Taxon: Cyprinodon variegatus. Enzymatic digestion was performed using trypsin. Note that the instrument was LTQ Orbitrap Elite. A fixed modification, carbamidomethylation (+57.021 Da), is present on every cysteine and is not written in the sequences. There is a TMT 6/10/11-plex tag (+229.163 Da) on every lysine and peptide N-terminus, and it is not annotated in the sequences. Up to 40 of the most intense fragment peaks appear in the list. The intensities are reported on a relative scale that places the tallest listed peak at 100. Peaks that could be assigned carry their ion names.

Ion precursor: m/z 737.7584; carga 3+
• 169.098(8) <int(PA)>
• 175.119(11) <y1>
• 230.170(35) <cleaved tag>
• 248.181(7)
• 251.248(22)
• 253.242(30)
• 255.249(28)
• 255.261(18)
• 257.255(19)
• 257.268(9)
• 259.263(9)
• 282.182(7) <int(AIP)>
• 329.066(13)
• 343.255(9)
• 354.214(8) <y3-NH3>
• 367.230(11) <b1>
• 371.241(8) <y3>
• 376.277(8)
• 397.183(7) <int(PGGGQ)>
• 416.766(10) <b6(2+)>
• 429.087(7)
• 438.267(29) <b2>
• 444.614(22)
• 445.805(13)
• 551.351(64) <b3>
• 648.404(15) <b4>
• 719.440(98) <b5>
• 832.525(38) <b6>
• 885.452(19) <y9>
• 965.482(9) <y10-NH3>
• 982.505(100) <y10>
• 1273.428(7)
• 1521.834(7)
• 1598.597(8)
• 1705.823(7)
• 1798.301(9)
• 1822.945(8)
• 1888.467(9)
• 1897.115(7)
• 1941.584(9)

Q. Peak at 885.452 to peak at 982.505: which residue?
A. Here the gap is 97.053, a match for proline (P) with its residue mass of 97.053.

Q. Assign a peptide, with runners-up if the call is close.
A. HAIPALVANLPGGGQSQPVR (confidence 99%)